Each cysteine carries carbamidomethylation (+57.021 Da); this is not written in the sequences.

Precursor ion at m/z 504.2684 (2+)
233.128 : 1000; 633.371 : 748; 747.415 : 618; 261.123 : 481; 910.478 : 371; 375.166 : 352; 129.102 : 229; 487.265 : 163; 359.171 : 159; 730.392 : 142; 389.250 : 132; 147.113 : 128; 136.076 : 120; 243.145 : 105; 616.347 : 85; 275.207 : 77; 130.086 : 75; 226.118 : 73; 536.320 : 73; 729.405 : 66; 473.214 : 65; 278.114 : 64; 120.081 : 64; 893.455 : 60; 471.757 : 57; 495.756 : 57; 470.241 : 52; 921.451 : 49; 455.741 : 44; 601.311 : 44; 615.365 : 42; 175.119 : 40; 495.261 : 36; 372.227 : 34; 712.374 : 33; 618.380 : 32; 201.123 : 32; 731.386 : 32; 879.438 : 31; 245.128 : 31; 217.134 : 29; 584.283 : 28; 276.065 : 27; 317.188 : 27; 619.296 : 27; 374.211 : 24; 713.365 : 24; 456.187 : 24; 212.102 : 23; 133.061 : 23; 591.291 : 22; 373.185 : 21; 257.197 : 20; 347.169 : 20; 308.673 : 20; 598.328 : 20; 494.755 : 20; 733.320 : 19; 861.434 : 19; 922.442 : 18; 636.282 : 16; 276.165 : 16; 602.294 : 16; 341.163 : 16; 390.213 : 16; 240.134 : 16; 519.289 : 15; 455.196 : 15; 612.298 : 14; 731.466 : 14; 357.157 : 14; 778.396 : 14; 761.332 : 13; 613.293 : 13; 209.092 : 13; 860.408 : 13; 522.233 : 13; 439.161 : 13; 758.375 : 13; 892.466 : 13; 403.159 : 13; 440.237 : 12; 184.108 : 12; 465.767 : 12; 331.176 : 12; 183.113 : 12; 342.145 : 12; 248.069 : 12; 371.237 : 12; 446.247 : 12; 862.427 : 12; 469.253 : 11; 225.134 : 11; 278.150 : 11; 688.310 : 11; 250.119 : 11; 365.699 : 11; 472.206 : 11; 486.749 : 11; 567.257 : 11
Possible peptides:
1. PYNPFNKK (confidence 99%)
Precursor error: -1.4 ppm | Share of listed intensity explained: 82% | Cleavages seen: 7 of 7 | Order not fixed by the main ion series: none
Fragment ions:
imm F: 120.081
y1-H2O: 129.102
y1-NH3: 130.086
imm Y: 136.076
y1: 147.113
int(NP-CO): 184.108
int(NP): 212.102
int(PF-CO): 217.134
a2: 233.128
int(NK): 243.145
int(PF): 245.128
int(YN-CO): 250.119
y2-H2O: 257.197
b2: 261.123
y2: 275.207
int(YN): 278.114
y5-NH3^2: 308.673
y5^2: 317.188
a3: 347.169
b3-H2O: 357.157
int(NPF): 359.171
y6-NH3^2: 365.699
y3-H2O: 371.237
y3-NH3: 372.227
y6^2: 374.211
b3: 375.166
y3: 389.250
int(FNK): 390.213
b4-NH3: 455.196
y7^2: 455.741
int(NPFN): 473.214
int(PFNK): 487.265
parent-H2O^2: 495.261
parent-NH3^2: 495.756
y4-NH3: 519.289
int(YNPF): 522.233
y4: 536.320
y5-NH3: 616.347
y5: 633.371
y6-NH3: 730.392
y6: 747.415
y7-NH3: 893.455
y7: 910.478

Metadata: The sample: run type: standard. Peptide fragmentation: HCD. These are synthetic peptides, not a digest.